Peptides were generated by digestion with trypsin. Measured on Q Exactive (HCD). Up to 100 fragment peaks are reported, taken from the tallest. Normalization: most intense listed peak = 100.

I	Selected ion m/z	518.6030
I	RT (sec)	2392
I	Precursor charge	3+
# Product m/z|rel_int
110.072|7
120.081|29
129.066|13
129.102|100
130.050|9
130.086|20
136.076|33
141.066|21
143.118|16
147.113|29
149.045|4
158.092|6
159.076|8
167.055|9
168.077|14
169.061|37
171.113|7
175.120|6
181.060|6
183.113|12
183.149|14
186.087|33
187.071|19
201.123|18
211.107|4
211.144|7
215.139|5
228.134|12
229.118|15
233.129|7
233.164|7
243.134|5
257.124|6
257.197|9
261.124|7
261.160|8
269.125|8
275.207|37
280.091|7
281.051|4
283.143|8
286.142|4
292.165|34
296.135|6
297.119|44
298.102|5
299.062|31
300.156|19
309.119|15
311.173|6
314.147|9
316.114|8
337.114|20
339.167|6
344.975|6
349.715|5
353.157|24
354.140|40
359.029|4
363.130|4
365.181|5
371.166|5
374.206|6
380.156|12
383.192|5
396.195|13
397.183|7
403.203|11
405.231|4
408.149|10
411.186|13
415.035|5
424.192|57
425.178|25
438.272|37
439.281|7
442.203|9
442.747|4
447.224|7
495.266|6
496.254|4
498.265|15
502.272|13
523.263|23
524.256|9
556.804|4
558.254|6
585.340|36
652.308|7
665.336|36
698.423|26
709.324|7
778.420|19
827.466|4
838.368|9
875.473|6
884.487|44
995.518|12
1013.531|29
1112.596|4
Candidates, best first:
1. QGQGAVEGELFYKK | 0.99
Calculated mass: 1552.7886 Da
Matched intensity: 71%
Cleavages seen: 12 of 13
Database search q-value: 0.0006
Observed mass: 1552.787 Da
Stretches of unproven order: Q1-G2
Assignments: y(1) (147.113); y(2) (275.207); y(3) (438.272); y(4) (585.340); y(5) (698.423); y(5)²⁺ (349.715); y(6) (827.466); y(7) (884.487); y(7)²⁺ (442.747); y(8) (1013.531); y(9) (1112.596); y(9)²⁺ (556.804); b(2) (186.087); b(3) (314.147); b(4) (371.166); b(5) (442.203); y(1)-H2O (129.102); y(1)-NH3 (130.086); y(2)-H2O (257.197); y(6)-H2O²⁺ (405.231); y(8)-H2O (995.518); y(8)-H2O²⁺ (498.265); b(2)-H2O (168.077); b(2)-NH3 (169.061); b(3)-H2O (296.135); b(3)-NH3 (297.119); b(4)-H2O (353.157); b(4)-NH3 (354.140); b(5)-H2O (424.192); b(5)-NH3 (425.178); b(6)-H2O (523.263); b(7)-H2O (652.308); b(8)-H2O (709.324); b(9)-H2O (838.368); a(2) (158.092); GA internal (129.066); AV-CO internal (143.118); EG-CO internal (159.076); AV internal (171.113); EG internal (187.071); VE-CO internal (201.123); VE-H2O internal (211.107); EL-CO internal (215.139); GAV internal (228.134); VE internal (229.118); LF-CO internal (233.164); EL internal (243.134); QGA internal (257.124); LF internal (261.160); VEG internal (286.142); YK internal (292.165); EGE-H2O internal (298.102); AVE internal (300.156); EGE internal (316.114); GELF internal (447.224); immonium F (120.081); immonium Y (136.076)